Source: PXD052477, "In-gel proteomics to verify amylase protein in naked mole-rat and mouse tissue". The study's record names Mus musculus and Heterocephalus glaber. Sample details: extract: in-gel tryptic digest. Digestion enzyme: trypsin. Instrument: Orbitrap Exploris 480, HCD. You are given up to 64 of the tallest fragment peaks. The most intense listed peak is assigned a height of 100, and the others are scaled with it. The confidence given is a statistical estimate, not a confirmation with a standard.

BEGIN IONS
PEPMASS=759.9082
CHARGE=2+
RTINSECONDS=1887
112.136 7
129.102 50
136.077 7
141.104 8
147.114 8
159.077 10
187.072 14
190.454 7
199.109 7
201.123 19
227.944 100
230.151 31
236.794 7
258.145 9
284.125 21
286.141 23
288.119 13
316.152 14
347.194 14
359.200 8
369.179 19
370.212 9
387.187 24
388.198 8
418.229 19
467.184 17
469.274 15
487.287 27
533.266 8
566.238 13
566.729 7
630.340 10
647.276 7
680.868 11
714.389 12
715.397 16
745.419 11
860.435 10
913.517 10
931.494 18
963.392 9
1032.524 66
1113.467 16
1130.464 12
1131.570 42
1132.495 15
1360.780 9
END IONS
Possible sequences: {"SATKVTADVIDAAEK": "99%"}
PTMs: none; Calculated mass: 1517.7937 Da; Precursor error: +5.4 ppm; Bonds covered: 10 of 14; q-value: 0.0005; Protein: D-3-phosphoglycerate dehydrogenase (PHGDH, G5BV17); Location: 55-69; Taxon: Heterocephalus glaber; Precursor neutral mass: 1517.802 Da; Stretches of unproven order: S1-A2, T6-A7, V9-I10, A13-E14
Peak assignments:
  1032.524 y10
  129.102 y1-H2O
  1131.570 y11
  487.287 b5
  387.187 int. VTAD
  286.141 int. ADV
  418.229 y4
  469.274 b5-H2O
  347.194 y3
  288.119 int. TAD
  680.868 y13++
  745.419 y7
  630.340 y12++
  159.077 b2
  860.435 y8
  258.145 y2-H2O
  370.212 b4-H2O
  147.114 y1
  533.266 y5